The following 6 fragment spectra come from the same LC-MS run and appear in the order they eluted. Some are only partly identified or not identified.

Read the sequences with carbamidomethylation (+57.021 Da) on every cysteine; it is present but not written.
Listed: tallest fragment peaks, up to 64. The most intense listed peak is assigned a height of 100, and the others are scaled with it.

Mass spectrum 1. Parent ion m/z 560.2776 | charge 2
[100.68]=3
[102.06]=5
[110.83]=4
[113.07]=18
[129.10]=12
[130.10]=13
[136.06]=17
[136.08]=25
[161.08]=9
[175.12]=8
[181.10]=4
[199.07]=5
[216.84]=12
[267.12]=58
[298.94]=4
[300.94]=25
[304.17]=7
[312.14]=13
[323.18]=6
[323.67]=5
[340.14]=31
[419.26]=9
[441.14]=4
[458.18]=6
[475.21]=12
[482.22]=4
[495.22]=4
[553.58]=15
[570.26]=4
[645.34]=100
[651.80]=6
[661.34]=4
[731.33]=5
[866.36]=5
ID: unassigned

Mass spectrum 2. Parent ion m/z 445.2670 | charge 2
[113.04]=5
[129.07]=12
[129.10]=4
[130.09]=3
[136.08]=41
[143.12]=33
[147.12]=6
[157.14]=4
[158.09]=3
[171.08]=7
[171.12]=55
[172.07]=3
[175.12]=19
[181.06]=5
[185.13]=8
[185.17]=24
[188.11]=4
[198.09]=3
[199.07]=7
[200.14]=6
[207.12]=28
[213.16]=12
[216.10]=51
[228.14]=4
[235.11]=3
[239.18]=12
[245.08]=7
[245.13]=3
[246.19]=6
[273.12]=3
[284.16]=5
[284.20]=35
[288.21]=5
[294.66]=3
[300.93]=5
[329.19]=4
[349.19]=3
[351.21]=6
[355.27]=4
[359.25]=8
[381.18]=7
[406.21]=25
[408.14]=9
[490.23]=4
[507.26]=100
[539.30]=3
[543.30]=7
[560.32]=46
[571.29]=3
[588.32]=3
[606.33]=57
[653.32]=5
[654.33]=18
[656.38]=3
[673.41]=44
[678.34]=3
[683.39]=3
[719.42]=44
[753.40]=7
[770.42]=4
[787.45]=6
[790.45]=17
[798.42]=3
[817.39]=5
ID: VALVTGSSR (99%)
Labelled peaks:
* 175.12 = y1
* 349.19 = y3
* 406.21 = y4
* 507.26 = y5
* 606.33 = y6
* 719.42 = y7
* 790.45 = y8
* 171.12 = b2
* 284.20 = b3
* 158.09 = y1-NH3
* 245.13 = y2-NH3
* 490.23 = y5-NH3
* 588.32 = y6-H2O
* 294.66 = y6-H2O++
* 351.21 = y7-H2O++
* 143.12 = a2
* 157.14 = int. AL-CO
* 185.13 = int. AL
* 185.17 = int. LV-CO
* 213.16 = int. LV

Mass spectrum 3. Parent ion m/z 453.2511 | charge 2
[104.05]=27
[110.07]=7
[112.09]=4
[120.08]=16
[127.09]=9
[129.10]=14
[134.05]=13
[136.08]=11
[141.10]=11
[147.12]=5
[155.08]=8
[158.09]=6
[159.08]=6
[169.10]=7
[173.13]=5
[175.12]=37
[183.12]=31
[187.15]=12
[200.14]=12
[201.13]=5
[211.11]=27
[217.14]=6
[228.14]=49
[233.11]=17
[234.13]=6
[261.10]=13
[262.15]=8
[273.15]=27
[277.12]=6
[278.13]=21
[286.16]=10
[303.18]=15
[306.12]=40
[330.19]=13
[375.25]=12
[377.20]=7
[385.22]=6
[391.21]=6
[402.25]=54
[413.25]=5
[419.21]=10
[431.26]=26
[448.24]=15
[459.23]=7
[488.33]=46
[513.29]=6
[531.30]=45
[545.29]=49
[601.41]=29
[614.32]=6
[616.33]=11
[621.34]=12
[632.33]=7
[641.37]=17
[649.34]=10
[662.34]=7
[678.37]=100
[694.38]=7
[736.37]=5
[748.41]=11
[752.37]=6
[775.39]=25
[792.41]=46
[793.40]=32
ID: LNFEVQR (99%)
Labelled peaks:
* 175.12 = y1
* 303.18 = y2
* 402.25 = y3
* 531.30 = y4
* 678.37 = y5
* 792.41 = y6
* 228.14 = b2
* 158.09 = y1-NH3
* 286.16 = y2-NH3
* 385.22 = y3-NH3
* 513.29 = y4-H2O
* 775.39 = y6-NH3
* 211.11 = b2-NH3
* 200.14 = a2
* 112.09 = imm. R-NH3
* 120.08 = imm. F

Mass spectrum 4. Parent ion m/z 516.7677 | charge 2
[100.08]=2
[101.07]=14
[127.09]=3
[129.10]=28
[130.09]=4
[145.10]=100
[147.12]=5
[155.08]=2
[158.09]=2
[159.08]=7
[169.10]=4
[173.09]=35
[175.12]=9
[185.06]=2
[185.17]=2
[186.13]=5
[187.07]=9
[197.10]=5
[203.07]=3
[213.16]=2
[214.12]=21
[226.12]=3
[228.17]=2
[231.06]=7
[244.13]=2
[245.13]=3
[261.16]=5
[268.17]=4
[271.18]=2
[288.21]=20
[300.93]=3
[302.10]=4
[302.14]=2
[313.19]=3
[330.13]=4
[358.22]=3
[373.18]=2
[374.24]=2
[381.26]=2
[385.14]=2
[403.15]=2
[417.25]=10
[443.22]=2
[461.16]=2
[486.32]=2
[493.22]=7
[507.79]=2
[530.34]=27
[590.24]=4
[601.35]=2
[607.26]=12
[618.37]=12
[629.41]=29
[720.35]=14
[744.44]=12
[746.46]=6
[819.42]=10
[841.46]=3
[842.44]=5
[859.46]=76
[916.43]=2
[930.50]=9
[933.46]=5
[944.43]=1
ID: VNKSMYYK (15%); or VNGQCDVLK (10%); or something else (75%)
More than one peptide fits the precursor and some of the fragments.
Labelled peaks (best match):
* 147.12 = y1
* 819.42 = y6
* 933.46 = y7
* 214.12 = b2
* 130.09 = y1-NH3
* 916.43 = y7-NH3
* 197.10 = b2-NH3
* 186.13 = a2

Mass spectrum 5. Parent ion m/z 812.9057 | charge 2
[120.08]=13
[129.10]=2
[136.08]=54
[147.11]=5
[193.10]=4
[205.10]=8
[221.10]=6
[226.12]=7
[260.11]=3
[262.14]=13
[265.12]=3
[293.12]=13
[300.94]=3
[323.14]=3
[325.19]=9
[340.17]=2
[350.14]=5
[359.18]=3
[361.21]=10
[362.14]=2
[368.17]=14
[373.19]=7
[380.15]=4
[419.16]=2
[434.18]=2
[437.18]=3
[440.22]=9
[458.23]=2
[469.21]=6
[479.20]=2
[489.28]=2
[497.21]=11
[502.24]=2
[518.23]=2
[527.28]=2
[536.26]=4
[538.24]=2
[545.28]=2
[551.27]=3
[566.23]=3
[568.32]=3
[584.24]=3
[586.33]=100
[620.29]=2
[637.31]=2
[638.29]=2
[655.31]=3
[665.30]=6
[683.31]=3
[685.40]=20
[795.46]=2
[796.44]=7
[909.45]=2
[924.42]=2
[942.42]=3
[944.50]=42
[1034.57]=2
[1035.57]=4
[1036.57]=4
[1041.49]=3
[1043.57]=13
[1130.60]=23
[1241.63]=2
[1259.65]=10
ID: not identified

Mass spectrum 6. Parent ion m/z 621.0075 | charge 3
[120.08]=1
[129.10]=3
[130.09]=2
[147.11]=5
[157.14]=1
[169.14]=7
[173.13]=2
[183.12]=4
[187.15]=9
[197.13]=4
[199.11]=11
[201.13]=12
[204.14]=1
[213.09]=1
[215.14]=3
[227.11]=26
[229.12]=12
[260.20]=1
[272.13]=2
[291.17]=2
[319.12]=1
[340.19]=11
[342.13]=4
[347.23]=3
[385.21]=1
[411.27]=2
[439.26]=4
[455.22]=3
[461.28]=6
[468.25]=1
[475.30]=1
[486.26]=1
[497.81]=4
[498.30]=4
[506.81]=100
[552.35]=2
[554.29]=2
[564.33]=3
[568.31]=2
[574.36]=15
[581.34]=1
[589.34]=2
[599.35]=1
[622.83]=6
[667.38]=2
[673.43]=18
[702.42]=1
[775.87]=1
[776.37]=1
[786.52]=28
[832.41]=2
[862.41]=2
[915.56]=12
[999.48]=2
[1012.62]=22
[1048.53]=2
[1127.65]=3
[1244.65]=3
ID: no reliable match

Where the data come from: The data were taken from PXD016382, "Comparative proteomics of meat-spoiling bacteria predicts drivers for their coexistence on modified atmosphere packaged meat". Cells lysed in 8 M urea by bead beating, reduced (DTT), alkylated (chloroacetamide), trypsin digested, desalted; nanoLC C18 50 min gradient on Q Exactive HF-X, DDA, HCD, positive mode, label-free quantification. The sample: material: bacterial cells; medium: meat simulation medium; time: exponential growth phase. Enzyme: trypsin. Acquired on Q Exactive HF-X with HCD.